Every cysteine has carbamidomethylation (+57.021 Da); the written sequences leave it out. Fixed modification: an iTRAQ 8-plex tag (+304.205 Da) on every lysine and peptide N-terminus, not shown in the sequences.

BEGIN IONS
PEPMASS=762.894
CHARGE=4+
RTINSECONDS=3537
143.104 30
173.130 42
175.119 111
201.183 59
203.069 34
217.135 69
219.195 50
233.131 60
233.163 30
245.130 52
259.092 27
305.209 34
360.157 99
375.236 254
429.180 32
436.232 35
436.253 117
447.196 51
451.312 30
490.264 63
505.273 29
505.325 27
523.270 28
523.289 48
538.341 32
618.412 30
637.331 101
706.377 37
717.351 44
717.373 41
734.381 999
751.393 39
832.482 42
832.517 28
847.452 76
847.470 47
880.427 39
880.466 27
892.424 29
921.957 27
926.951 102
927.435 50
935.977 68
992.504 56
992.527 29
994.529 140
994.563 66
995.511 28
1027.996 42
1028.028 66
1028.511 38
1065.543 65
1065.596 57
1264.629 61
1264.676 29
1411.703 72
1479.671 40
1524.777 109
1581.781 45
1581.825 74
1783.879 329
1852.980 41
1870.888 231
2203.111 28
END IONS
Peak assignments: 734.381 is y(6); 1783.879 is b(13); 375.236 is y(3); 1870.888 is b(14); 994.529 is y(8); 436.253 is b(1); 175.119 is y(1); 1524.777 is b(10); 926.951 is b(14)-H2O 2+; 637.331 is y(5); 360.157 is PFD internal; 1581.825 is b(11); 1411.703 is b(9); 217.135 is PF-CO internal; 935.977 is b(14) 2+; 1028.028 is b(16) 2+; 490.264 is y(4); 1264.629 is b(8); 992.504 is b(15) 2+; 245.130 is PF internal; 927.435 is b(14)-NH3 2+; 523.289 is b(2); 847.470 is y(7); 717.351 is y(6)-NH3; 880.427 is b(5); 751.393 is b(4); 1028.511 is y(18) 2+; 706.377 is b(9) 2+; 505.273 is b(2)-H2O; 259.092 is EE internal
Top candidate: MSVEEIRDFIGSDSLAFLPFDSLR (prob. 99%)
PTMs: only the fixed ones | Monoisotopic mass: 3047.5581 Da | Matched intensity: 73% | Bond coverage: 19 of 23 | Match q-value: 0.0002

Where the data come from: The specimen is from Arachis hypogaea. Conditions of this sample: run type: fraction series; material: shell; extract: high-pH reversed-phase peptide fraction; itraq channels: mixed treatment conditions. Protein cleavage by trypsin. The spectra were recorded on TripleTOF 5600.